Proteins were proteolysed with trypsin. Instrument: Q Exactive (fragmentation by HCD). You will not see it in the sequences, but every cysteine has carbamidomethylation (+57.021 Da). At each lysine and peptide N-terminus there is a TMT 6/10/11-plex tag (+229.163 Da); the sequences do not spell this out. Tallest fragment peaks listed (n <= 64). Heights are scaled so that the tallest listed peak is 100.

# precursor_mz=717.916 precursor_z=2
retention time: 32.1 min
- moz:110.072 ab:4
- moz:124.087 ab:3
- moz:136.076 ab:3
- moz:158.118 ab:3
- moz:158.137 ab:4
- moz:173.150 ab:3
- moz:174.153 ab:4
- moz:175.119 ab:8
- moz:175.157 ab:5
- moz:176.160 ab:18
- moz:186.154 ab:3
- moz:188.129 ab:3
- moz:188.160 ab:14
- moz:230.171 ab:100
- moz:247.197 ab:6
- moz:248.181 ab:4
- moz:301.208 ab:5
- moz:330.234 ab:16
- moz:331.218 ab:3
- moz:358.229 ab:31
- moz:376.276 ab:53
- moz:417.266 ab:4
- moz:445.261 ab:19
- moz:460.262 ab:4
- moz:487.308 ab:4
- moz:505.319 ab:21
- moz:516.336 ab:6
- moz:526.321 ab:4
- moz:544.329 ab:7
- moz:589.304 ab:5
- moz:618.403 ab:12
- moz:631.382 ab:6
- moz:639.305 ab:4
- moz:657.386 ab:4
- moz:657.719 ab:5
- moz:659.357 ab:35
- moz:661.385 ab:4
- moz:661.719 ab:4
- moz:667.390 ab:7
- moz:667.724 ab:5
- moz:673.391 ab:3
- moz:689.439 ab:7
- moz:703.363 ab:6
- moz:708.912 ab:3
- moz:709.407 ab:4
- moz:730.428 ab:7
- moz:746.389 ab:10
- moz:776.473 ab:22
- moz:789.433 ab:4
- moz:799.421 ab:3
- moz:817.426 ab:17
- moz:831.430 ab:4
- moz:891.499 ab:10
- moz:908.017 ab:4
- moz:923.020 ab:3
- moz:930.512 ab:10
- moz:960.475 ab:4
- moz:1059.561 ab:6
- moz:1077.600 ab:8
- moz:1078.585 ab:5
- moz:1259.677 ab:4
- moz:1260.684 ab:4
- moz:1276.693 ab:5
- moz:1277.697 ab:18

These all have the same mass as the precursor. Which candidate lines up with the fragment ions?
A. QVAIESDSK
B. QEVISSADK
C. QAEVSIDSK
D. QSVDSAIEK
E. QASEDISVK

Pick D, QSVDSAIEK.

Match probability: 99%
Peak annotations:
ion	m/z
y1 +K	376.276
y2 +E	505.319
y3 +I	618.403
y4 +A	689.439
y5 +S	776.473
y6 +D	891.499
y8 +SV	1077.600
b1 +Q	358.229
b2 +S	445.261
b3 +V	544.329
b4 +D	659.357
b5 +S	746.389
b6 +A	817.426
b7 +I	930.512
b8 +E	1059.561
y2-H2O	487.308
b3-H2O	526.321
b6-H2O	799.421
a1	330.234
a2	417.266
a3	516.336
a6	789.433
precursor-H2O(2+)	708.912
precursor-NH3(2+)	709.407
intact tag	230.171